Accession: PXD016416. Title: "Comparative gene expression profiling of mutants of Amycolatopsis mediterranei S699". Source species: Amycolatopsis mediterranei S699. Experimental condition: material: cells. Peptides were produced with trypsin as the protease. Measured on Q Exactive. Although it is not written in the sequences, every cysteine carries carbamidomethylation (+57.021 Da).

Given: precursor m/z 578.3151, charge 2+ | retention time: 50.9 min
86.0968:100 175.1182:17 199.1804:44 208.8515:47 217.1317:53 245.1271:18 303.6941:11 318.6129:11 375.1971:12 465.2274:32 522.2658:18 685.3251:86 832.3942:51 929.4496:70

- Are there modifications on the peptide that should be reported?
  The answer is no.

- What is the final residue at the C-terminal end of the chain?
  R (arginine).

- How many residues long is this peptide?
  The peptide is 9 residues long.

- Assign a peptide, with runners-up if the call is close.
  LLPFYFAER
Certainty: almost certain, 99%

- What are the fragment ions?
  86.0968 is L/I immonium, 175.1182 is y1, 199.1804 is a2, 217.1317 is internal-PF-CO, 245.1271 is internal-PF, 375.1971 is y3, 465.2274 is y7^2, 522.2658 is y4, 685.3251 is y5, 832.3942 is y6, 929.4496 is y7

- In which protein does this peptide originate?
  L-lysine N6-monooxygenase MbtG (RAM_13690, A0A9R0NV76), residues 82 to 90.

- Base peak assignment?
  m/z 86.0968, ion L/I immonium, the immonium ion of leucine or isoleucine.

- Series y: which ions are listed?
  y1, y3, y4, y5, y6 and y7.

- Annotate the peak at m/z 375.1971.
  You are looking at y3 at m/z 375.1971, which corresponds to the last 3 residues (AER), charge 1+.